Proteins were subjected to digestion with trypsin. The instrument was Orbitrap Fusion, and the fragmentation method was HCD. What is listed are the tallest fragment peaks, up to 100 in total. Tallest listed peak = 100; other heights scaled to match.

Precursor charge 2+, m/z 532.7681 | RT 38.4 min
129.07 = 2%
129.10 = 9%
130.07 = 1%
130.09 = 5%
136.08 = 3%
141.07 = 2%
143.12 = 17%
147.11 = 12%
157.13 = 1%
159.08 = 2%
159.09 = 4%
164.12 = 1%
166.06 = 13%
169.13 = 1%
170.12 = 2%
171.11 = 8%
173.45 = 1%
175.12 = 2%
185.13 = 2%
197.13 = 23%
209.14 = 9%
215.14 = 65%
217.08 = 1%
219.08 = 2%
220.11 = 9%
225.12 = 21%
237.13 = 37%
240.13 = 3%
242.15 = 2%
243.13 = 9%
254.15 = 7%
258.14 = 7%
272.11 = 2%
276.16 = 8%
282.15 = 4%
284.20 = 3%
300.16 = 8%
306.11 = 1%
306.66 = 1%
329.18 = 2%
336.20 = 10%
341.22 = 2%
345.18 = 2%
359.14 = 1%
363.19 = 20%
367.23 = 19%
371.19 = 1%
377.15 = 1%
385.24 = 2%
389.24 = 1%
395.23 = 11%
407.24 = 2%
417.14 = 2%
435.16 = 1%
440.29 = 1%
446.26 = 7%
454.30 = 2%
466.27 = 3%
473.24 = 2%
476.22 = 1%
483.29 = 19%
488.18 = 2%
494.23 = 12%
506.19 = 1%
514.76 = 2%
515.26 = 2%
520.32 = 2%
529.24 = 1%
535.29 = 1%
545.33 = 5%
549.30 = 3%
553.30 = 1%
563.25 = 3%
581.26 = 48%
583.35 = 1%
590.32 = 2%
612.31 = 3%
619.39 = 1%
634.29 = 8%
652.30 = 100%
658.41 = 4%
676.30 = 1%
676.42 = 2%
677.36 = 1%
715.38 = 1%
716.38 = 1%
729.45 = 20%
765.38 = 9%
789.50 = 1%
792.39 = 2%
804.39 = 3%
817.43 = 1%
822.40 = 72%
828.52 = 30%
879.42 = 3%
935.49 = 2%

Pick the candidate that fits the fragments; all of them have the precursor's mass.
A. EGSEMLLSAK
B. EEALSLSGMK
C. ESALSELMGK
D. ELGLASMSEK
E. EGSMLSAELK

D, ELGLASMSEK. Count the b and y ions that match: 2 for A, 3 for B, 3 for C, 11 for D and 4 for E.

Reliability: firm, 99%
Peak labels:
129.10  y1-H2O+
130.09  y1-NH3+
141.07  internal-AS-H2O
143.12  internal-LG-CO
147.11  y1+
157.13  internal-LA-CO
159.08  internal-AS
171.11  internal-LG
185.13  internal-LA
215.14  a2+
217.08  internal-SE
219.08  internal-SM
225.12  b2-H2O+
242.15  internal-GLA
243.13  b2+
258.14  y2-H2O+
276.16  y2+
282.15  b3-H2O+
284.20  internal-LGL
300.16  b3+
306.11  internal-SMS
329.18  internal-GLAS
345.18  y3-H2O+
363.19  y3+
377.15  internal-ASMS
395.23  b4-H2O+
435.16  internal-SMSE
466.27  b5-H2O+
476.22  y4-H2O+
494.23  y4+
553.30  b6-H2O+
563.25  y5-H2O+
581.26  y5+
634.29  y6-H2O+
652.30  y6+
765.38  y7+
804.39  y8-H2O+
822.40  y8+
935.49  y9+
Probably mixed in: VHVALVGLEK, 2+, precursor 532.83. Ions: b2+ 237.13, b3+ 336.20, y3+ 389.24, b4+ 407.24, y4+ 446.26, b5+ 520.32, y5+ 545.33, b6+ 619.39, y6+ 658.41, b7+ 676.42, y7+ 729.45, b8+ 789.50, y8+ 828.52